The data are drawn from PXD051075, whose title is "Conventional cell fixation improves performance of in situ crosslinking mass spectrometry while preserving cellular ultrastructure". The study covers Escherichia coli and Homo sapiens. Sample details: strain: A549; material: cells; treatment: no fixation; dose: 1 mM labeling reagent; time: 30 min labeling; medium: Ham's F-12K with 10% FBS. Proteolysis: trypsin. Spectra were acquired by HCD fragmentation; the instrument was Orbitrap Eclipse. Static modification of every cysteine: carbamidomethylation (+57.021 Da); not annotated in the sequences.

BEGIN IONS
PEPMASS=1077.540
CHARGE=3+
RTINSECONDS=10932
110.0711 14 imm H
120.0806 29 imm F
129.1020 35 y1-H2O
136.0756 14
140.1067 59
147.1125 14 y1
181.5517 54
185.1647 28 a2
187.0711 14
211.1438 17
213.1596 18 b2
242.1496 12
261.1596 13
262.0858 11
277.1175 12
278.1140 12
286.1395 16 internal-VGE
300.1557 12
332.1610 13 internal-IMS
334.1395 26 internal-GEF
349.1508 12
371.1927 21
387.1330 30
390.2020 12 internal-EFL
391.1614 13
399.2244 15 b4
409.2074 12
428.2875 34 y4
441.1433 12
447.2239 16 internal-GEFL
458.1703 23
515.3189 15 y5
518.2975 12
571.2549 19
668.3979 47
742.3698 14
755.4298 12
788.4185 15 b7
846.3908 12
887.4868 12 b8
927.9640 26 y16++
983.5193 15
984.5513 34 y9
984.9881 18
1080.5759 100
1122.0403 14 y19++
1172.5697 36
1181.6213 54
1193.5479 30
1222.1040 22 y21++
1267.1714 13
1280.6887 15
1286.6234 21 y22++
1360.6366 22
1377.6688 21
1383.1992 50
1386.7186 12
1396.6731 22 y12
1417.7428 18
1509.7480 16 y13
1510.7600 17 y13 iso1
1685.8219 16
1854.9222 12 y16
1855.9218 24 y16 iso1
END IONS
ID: LVGEFLEVTCIN(+0.98)PTFICDHPQIMSPLAK (prob. 75%)